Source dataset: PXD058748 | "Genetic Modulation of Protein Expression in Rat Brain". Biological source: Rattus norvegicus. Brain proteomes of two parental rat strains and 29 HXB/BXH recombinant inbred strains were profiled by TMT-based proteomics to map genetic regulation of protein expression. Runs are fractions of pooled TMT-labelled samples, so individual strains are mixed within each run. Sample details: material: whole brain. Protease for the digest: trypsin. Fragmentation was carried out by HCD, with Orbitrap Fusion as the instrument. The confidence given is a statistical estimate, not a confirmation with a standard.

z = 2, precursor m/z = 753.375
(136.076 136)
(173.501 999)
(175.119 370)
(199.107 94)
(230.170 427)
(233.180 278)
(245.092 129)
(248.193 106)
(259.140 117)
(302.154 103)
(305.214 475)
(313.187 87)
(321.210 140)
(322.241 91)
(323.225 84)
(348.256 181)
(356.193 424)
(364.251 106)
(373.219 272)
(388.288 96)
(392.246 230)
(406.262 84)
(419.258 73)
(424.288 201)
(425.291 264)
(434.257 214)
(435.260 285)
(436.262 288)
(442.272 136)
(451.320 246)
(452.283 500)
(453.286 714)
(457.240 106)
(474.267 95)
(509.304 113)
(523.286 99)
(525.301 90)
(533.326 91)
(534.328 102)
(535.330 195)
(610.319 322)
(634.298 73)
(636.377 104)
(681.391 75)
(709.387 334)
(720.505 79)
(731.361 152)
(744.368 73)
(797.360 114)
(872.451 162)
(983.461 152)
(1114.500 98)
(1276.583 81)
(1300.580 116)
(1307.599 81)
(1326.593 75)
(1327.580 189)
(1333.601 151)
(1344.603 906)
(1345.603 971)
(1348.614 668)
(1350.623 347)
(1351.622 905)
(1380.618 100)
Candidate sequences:
  [TMTpro]-SMSVYC[Carbamidomethyl]TPTR	0.99
Molecular formula: C57[13C]7H105N15[15N]2O20S2
Calculated monoisotopic mass: 1504.7339 Da
Matched intensity: 25%
Backbone bonds with an ion: 8 of 9
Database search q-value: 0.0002
Source protein: Sarcoplasmic/endoplasmic reticulum calcium ATPase 3 (Atp2a3, P18596)
Residues whose order the peaks leave open: P8-T9
Ion assignments: 136.08 immonium Y, 175.12 y1+, 259.14 y2-NH3+, 305.21 cleaved tag, 356.19 y3-NH3+, 364.25 a1+, 373.22 y3+, 392.25 b1+, 457.24 y4-NH3+, 474.27 y4+, 523.29 b2+, 610.32 b3+, 634.30 y5+, 681.39 a4+, 709.39 b4+, 744.37 p-H2O++, 797.36 y6+, 872.45 b5+, 983.46 y8+, 1114.50 y9+